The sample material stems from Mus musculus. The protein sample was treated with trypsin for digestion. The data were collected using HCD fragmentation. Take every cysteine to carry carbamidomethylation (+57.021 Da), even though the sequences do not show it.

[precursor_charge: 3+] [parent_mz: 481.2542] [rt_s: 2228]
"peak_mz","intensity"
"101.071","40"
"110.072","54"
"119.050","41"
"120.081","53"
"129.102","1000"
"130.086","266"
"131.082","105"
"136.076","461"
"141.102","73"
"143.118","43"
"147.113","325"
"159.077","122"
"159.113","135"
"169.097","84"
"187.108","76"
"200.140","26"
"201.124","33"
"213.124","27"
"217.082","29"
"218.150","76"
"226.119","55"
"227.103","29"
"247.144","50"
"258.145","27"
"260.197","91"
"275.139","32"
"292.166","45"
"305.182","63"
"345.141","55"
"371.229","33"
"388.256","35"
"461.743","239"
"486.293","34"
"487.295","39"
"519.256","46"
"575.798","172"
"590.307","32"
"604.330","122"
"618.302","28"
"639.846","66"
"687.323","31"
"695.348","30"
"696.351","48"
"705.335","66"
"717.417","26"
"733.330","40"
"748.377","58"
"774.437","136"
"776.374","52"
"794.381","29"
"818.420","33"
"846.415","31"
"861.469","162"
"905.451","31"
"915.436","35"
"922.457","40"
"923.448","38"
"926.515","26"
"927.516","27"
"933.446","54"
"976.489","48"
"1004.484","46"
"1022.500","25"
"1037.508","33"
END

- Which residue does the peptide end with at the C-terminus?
  Residue: lysine (K).

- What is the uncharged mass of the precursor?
  1440.741 Da, obtained as 3 × (m/z − 1.00728).

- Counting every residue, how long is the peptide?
  12 residues in total.

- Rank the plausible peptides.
  YKLDCRTSLSAK
Assignment confidence: near certain
Alternative assignments: none in contention

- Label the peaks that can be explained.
  y1-H2O (129.102), y1-NH3 (130.086), immonium Y (136.076), y1 (147.113), y2-H2O (200.140), y2-NH3 (201.124), y2 (218.150), b2-NH3 (275.139), b2 (292.166), y3 (305.182), y8^2 (461.743), y9^2 (519.256), y10^2 (575.798), y11^2 (639.846), y8-NH3 (905.451), y9 (1037.508)